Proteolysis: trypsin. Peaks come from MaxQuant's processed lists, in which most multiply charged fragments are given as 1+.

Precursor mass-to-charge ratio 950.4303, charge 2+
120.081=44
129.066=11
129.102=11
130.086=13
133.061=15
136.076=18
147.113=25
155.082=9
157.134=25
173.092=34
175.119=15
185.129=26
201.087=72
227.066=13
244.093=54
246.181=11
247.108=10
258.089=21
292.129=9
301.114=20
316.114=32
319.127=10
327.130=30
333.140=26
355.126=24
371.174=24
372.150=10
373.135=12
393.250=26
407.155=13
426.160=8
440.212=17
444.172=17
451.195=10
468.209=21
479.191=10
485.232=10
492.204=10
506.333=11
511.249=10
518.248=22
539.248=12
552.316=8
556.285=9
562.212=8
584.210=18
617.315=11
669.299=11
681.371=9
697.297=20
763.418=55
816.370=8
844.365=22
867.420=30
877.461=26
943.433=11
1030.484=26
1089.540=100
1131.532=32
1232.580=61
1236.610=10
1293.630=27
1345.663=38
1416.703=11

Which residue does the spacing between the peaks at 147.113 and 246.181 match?
The gap comes to 99.068. The residue that fits is valine (V), residue mass 99.068.

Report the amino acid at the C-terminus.
Lysine, written K.

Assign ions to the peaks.
  147.113 y1
  246.181 y2
  393.250 y3
  506.333 y4
  763.418 y6
  877.461 y7
  1089.540 y9
  1236.610 y10
  1293.630 y11
  201.087 b2
  316.114 b3
  444.172 b4
  129.102 y1-H2O
  130.086 y1-NH3
  426.160 b4-H2O
  173.092 a2
  327.130 int. PDN
  355.126 int. EDQ-H2O
  371.174 int. PC(+57.02)I
  373.135 int. EDQ
  407.155 int. DQY
  584.210 int. PDNPC(+57.02)
  617.315 int. PC(+57.02)IFV
  697.297 int. PDNPC(+57.02)I
  120.081 imm F
  136.076 imm Y

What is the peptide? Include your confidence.
  AEDQYGFPDNPC(+57.02)IFVK, 0.99